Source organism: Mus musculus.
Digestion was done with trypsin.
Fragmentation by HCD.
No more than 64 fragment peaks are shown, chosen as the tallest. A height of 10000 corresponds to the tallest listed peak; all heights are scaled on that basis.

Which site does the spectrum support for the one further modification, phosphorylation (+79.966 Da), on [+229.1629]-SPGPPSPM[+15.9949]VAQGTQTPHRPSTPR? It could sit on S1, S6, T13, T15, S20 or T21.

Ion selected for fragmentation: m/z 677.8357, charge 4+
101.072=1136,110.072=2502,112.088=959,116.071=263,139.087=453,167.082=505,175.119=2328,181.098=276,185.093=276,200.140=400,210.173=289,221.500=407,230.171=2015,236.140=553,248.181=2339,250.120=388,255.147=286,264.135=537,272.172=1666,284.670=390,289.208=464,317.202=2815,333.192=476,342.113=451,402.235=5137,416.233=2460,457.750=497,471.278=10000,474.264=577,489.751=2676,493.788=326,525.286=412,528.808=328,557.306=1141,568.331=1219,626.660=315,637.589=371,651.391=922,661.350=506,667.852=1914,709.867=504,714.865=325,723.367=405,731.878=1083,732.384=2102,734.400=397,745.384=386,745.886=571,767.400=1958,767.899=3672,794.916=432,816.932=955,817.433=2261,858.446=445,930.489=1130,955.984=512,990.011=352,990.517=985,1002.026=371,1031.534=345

A fit to b1 at 317.202, b3 at 471.278 and b4 at 568.331 is obtained with S6 and not with S1. The assignment to S6 agrees with y12^2+ at 667.852, y13^2+ at 731.878 and y14^2+ at 767.400, while the assignment to T13 does not. The ions y12^2+ at 667.852, y13^2+ at 731.878 and y14^2+ at 767.400 fit S6 and not T15. Modification site S6, peptide [+229.1629]-SPGPPS[+79.9663]PM[+15.9949]VAQGTQTPHRPSTPR.

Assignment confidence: very strong
Peak assignments:
* 175.119 = y1 +R
* 272.172 = y2 +P
* 557.306 = y5 +PST
* 474.264 = y8^2+ +PHR
* 667.852 = y12^2+
* 731.878 = y13^2+ +Q
* 767.400 = y14^2+ +A
* 816.932 = y15^2+ +V
* 317.202 = b1 +[+229.1629]-S
* 471.278 = b3 +PG
* 568.331 = b4 +P
* 255.147 = y2-NH3
* 930.489 = y8-NH3
* 1031.534 = y9-NH3
* 723.367 = y13-NH3^2+
* 734.400 = b6-H3PO4
* 289.208 = a1
* 167.082 = PS-H2O internal
* 185.093 = PS internal
* 101.072 = imm. Q
* 110.072 = imm. H
* 112.088 = imm. R-NH3
* 230.171 = cleaved tag